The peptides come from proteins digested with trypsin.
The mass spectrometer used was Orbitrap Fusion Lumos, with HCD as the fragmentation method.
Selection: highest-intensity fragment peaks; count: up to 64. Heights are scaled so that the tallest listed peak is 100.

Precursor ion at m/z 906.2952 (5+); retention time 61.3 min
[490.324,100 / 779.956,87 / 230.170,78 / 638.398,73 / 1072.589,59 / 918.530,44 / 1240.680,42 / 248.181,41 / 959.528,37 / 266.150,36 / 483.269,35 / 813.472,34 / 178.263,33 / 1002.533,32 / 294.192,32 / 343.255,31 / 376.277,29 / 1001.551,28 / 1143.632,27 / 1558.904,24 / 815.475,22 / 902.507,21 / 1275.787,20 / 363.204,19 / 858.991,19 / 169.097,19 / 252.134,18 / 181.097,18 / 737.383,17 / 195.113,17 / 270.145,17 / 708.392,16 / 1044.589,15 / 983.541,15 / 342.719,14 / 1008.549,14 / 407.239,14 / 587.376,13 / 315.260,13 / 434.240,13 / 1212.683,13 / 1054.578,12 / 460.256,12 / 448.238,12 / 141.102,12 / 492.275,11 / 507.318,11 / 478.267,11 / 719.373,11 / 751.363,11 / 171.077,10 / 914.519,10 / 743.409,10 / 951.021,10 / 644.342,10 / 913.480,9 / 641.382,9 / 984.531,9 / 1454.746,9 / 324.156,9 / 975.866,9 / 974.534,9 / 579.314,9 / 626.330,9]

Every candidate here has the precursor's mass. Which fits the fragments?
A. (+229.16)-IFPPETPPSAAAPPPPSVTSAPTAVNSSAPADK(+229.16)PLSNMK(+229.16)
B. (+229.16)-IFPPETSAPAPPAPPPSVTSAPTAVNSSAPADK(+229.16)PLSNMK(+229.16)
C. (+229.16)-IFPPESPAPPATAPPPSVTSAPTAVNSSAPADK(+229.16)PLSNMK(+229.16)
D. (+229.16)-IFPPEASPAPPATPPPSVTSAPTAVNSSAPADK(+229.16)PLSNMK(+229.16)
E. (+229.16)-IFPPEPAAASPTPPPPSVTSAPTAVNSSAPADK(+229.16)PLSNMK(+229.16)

(B)

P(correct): 99%
Fragment annotation: 376.28 (y1) | 507.32 (y2) | 708.39 (y4) | 918.53 (y6) | 1275.79 (y7) | 638.40 (y7++) | 1558.90 (y10) | 779.96 (y10++) | 815.48 (y11++) | 858.99 (y12++) | 902.51 (y13++) | 959.53 (y14++) | 1044.59 (y16++) | 1143.63 (y18++) | 975.87 (y25+++) | 343.26 (b1) | 490.32 (b2) | 587.38 (b3) | 813.47 (b5) | 914.52 (b6) | 1001.55 (b7) | 1072.59 (b8) | 1240.68 (b10) | 951.02 (y14-NH3++) | 983.54 (b7-H2O) | 1054.58 (b8-H2O) | 315.26 (a1) | 1212.68 (a10) | 141.10 (internal-AP-CO) | 169.10 (internal-AP) | 195.11 (internal-PP) | 252.13 (internal-APT-H2O) | 266.15 (internal-PAP) | 270.15 (internal-APT) | 324.16 (internal-PPE) | 363.20 (internal-PAPP) | 434.24 (internal-PAPPA) | 460.26 (internal-PPAPP) | 478.27 (internal-PPPSV) | 579.31 (internal-PPPSVT) | 641.38 (internal-PADK(+229.16)) | 230.17 (cleaved tag)